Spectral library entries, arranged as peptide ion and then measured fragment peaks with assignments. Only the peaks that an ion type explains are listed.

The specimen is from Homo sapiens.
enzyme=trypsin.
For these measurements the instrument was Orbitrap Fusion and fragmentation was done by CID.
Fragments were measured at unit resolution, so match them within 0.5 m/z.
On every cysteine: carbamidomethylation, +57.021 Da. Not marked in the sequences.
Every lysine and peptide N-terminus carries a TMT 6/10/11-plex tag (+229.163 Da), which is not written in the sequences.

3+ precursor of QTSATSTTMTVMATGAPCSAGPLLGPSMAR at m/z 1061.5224
561.36 13 y5
618.33 100 y6
619.38 14 y6 M+1
669.93 12 b11++
707.52 44 y14++
731.40 14 y7
742.95 6 y15++
771.14 37 y16++ or b13++
841.11 72 b15-H2O++
850.11 10 b15++
876.60 20 b16-H2O++
885.55 49 b16++
941.53 23 y9
942.59 12 y9 M+1
998.59 42 y10
999.60 17 y10 M+1
1069.55 6 y11
1112.71 7 b21-H2O++
1139.28 12 y23++
1226.91 7 b23++
1274.25 16 b24-H2O++
1283.43 47 b24++ or y26++
1338.79 19 b11
1339.72 10 b11 M+1
1469.76 9 b12
1470.89 7 b12 M+1
1484.81 8 y15
1540.82 6 b13
1541.89 16 y16
1641.97 13 b14
1642.95 9 b14 M+1
1769.90 30 b16
1770.93 31 b16 M+1
Certainty: near certain

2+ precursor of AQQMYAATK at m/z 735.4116
301.23 20 b1
376.20 44 y1
429.41 45 b2
477.28 29 y2
548.40 30 y3
557.29 36 b3
619.48 62 y4
688.38 41 b4
726.23 100 prec-H2O++
782.51 40 y5
851.41 42 b5
913.46 40 y6
922.59 45 b6
993.53 20 b7
1094.56 35 b8
1169.66 27 y8
Certainty: near certain

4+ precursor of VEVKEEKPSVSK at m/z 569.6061
230.14 60 b2++
458.27 39 b2
463.31 25 y2
464.28 8 y2 M+1
510.89 69 b7+++
552.39 61 y6++
557.41 12 b3
562.35 19 y3
586.91 46 b6++
606.93 59 y10+++
649.92 100 y11+++
681.69 12 y8++
746.47 51 y5
747.43 19 y5 M+1
Certainty: near certain

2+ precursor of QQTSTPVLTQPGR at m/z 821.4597
329.17 20 y3
358.14 48 b1
440.16 10 y4-NH3
486.24 44 b2
558.44 20 y5
587.23 30 b3
671.42 25 y6
674.31 23 b4
747.44 12 a5
770.31 12 y7
775.45 70 b5
776.32 12 b5 M+1
812.33 56 prec-H2O++
867.56 100 y8
868.50 15 y8 M+1
943.52 9 a7
968.61 12 y9
971.48 38 b7
1055.59 41 y10
1056.74 9 y10 M+1
1084.66 37 b8
1085.55 7 b8 M+1
1156.71 73 y11
1157.76 20 y11 M+1
1167.80 7 b9-H2O
1185.71 15 b9
1266.66 8 y12-H2O
1267.61 28 y12-NH3
1284.65 52 y12
1296.68 9 b10-NH3
1313.72 54 b10
1314.73 17 b10 M+1
1467.79 13 b12
Certainty: near certain

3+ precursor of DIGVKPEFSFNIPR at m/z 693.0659
255.19 11 y2-NH3
345.12 32 b1
486.24 88 b5++
515.39 11 b3
599.56 59 b7++
614.42 15 b4
687.23 30 prec-H2O+++
732.27 14 y10++
810.62 26 y12++
847.17 100 b11++
867.21 66 y13++
880.45 30 y7
881.51 14 y7 M+1
903.79 42 b12++
1106.55 44 y9
1107.54 34 y9 M+1
Certainty: near certain